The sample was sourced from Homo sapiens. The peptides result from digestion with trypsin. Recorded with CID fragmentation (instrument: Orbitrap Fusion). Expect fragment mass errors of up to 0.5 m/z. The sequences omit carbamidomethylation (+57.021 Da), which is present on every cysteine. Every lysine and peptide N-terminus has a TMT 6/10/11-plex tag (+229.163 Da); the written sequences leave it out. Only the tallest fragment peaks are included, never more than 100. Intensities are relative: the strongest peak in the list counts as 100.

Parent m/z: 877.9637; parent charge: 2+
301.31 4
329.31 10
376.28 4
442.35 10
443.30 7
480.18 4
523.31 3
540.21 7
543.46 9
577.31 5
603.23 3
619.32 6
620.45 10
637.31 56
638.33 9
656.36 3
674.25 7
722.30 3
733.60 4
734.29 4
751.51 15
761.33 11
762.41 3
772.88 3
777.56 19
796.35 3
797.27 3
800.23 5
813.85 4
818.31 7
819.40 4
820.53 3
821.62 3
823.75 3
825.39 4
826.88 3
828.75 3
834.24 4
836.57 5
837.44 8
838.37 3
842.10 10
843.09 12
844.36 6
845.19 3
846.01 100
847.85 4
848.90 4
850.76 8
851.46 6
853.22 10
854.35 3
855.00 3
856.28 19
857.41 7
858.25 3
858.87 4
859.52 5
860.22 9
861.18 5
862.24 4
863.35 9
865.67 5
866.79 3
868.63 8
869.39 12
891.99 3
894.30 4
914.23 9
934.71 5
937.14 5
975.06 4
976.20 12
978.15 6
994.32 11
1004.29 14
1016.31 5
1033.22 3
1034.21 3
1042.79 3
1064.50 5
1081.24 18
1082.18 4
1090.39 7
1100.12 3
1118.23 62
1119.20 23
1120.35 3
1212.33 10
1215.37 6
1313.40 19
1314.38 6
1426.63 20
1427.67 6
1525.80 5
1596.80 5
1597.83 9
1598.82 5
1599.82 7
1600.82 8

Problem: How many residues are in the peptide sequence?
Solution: Residues: 14.

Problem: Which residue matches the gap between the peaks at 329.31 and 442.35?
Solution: The spacing comes out at 113.04. That corresponds to leucine or isoleucine (L/I), residue mass 113.08.

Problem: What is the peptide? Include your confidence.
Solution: VLTMSGWNPPPGNR
P(correct): 99%
Other contenders: none found

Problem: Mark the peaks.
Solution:
b1	329.31
b2	442.35
y5	540.21
b3	543.46
y6	637.31
y6 iso1	638.33
b4-H2O	656.36
b4	674.25
y7-NH3	734.29
y7	751.51
b5	761.33
b5 iso1	762.41
b6-H2O	800.23
b6	818.31
b6 iso1	819.40
p-H2O++	868.63
y9	994.32
b7	1004.29
y10	1081.24
y10 iso1	1082.18
b8	1118.23
b8 iso1	1119.20
y11	1212.33
b9	1215.37
y12	1313.40
y12 iso1	1314.38
y13	1426.63
y13 iso1	1427.67

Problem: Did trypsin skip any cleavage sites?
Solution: No missed cleavages.